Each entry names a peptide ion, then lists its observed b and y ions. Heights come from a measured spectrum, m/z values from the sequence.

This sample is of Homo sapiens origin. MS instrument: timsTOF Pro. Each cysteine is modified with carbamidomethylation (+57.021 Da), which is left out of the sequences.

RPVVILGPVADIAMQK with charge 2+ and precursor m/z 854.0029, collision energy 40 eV
275.171=43 "y2"
353.230=48 "b3"
406.212=50 "y3"
452.298=62 "b4"
477.249=100 "y4"
565.382=68 "b5"
590.333=55 "y5"
678.466=26 "b6"
705.360=55 "y6"
735.488=66 "b7"
776.397=70 "y7"
875.466=23 "y8"
972.518=13 "y9"
1002.646=65 "b10"
1029.540=40 "y10"
1117.673=14 "b11"
1301.794=31 "b13"

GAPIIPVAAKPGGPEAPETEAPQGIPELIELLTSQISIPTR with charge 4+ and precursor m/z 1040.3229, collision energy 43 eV
339.203=27 "b4"
373.219=63 "y3"
452.287=20 "b5"
486.303=26 "y4"
558.325=100 "y10++"
573.336=51 "y5"
648.408=41 "b7"
678.388=39 "b15++"
679.388=45 "y12++"
686.420=45 "y6"
713.906=56 "b16++"
719.445=25 "b8"
814.478=43 "y7"
901.510=9 "y8"
905.520=53 "y16++"
941.999=56 "b20++"
977.518=35 "b21++"
1002.558=19 "y9"
1103.128=34 "y20++"
1115.642=25 "y10"
1175.126=32 "b25++"
1228.726=13 "y11"

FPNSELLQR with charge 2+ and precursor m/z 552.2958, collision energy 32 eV
245.128=59 "b2"
416.262=52 "y3"
446.203=74 "b4"
529.346=50 "y4"
658.388=80 "y5"
745.420=100 "y6"
929.473=26 "b8"

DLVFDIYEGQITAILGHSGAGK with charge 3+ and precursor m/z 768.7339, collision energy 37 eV
229.118=84 "b2"
328.187=57 "b3"
332.193=45 "y4"
419.225=39 "y5"
420.240=46 "y9++"
475.255=39 "b4"
556.284=47 "y6"
590.282=36 "b5"
613.305=38 "y7"
655.365=53 "y14++"
703.366=36 "b6"
719.886=54 "y15++"
726.389=100 "y8"
801.418=58 "y16++"
839.473=24 "y9"
857.960=45 "y17++"
910.510=39 "y10"
915.473=38 "y18++"
943.488=41 "b17++"
989.007=77 "y19++"
1011.558=38 "y11"
1038.542=33 "y20++"
1095.084=52 "y21++"
1124.642=5 "y12"
1309.722=40 "y14"
1438.765=43 "y15"
1465.721=46 "b13"

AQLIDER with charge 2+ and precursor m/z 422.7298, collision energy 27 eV
304.162=10 "y2"
313.187=12 "b3"
419.188=50 "y3"
532.273=52 "y4"
645.357=100 "y5"

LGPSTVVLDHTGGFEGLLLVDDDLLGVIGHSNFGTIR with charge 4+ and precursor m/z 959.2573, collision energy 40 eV
767.466=82 "b8"
784.391=100 "b16++"
794.416=90 "y7"
799.936=88 "y15++"
840.933=93 "b17++"
897.475=94 "b18++"
914.963=83 "y17++"
954.017=78 "b19++"
964.497=90 "y18++"
988.496=20 "y9"
1021.039=83 "y19++"
1077.581=90 "y20++"
1162.634=94 "y22++"
1257.670=61 "y12"
1483.838=47 "y14"
1567.775=83 "b16"

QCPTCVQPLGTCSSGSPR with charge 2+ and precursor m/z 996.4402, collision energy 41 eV
289.096=64 "b2"
386.149=73 "b3"
416.225=50 "y4"
590.289=48 "y6"
746.296=100 "b6"
750.320=95 "y7"
851.368=57 "y8"
874.355=66 "b7"
908.389=36 "y9"
1021.473=56 "y10"
1084.491=83 "b9"
1118.526=56 "y11"
1141.513=41 "b10"
1246.584=68 "y12"
1505.683=66 "y14"
1703.784=51 "y16"